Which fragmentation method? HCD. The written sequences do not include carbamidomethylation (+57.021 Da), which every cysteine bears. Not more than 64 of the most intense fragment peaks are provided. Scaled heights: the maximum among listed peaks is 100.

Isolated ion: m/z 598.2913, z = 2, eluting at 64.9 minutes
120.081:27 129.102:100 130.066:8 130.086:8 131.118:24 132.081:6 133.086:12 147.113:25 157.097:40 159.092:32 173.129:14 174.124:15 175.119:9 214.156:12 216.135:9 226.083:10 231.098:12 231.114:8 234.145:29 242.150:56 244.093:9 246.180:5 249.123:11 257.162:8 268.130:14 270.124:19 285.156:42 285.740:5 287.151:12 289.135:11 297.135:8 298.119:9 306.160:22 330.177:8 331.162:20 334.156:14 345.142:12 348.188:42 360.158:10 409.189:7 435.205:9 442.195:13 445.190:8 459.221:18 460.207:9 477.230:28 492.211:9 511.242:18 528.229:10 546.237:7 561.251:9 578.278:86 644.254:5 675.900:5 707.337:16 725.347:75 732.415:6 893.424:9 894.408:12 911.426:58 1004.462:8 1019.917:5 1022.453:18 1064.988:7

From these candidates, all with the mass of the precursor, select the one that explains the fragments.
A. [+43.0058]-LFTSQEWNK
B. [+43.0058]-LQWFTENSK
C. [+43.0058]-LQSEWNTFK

Option B. For the b and y ions, the match counts are 2 for A, 9 for B and 4 for C.

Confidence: 99%
Assigned peaks:
- 120.081: imm F
- 129.102: a1
- 130.086: y1-NH3
- 147.113: y1
- 157.097: b1
- 159.092: imm W
- 216.135: y2-H2O
- 226.083: internal EN-H2O
- 231.098: internal TE
- 231.114: internal FT-H2O
- 234.145: y2
- 244.093: internal EN
- 249.123: internal FT
- 257.162: a2
- 268.130: b2-NH3
- 285.156: b2
- 306.160: internal WF-CO
- 330.177: y3-H2O
- 331.162: y3-NH3
- 334.156: internal WF
- 345.142: internal TEN
- 348.188: y3
- 435.205: internal WFT
- 459.221: y4-H2O
- 460.207: y4-NH3
- 477.230: y4
- 492.211: internal FTEN
- 511.242: y8-H2O++
- 561.251: y5-NH3
- 578.278: y5
- 707.337: y6-H2O
- 725.347: y6
- 893.424: y7-H2O
- 894.408: y7-NH3
- 911.426: y7
- 1022.453: y8-NH3